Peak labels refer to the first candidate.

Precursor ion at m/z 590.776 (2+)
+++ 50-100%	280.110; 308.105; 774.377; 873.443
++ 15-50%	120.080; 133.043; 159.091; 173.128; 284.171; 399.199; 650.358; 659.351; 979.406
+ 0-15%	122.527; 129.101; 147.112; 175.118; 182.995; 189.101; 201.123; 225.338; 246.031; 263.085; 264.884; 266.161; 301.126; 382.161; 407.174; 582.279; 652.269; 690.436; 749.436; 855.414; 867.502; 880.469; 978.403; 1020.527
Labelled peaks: 120.080 F immonium; 129.101 y1-H2O; 133.043 a1; 147.112 y1; 266.161 y2-H2O; 280.110 a2; 284.171 y2; 308.105 b2; 399.199 y3; 407.174 b3; 659.351 y5; 774.377 y6; 873.443 y7
ID: C[+57.0215]FVDFIDHK
ID confidence: 99%
Mods: carbamidomethylation on C1
Molecular formula: C54H77N13O15S
Calculated monoisotopic mass: 1179.5383 Da
Bond coverage: 6 of 8
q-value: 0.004
Residues whose order the peaks leave open: C1-F2, F5-I6

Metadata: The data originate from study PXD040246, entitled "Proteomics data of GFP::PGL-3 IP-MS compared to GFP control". Organism(s): Caenorhabditis elegans. The sample: material: embryos; treatment: heat stress (26 °C); extract: GFP-Trap immunoprecipitation. Digestion was done with trypsin. Acquired on Orbitrap Exploris 480 with HCD.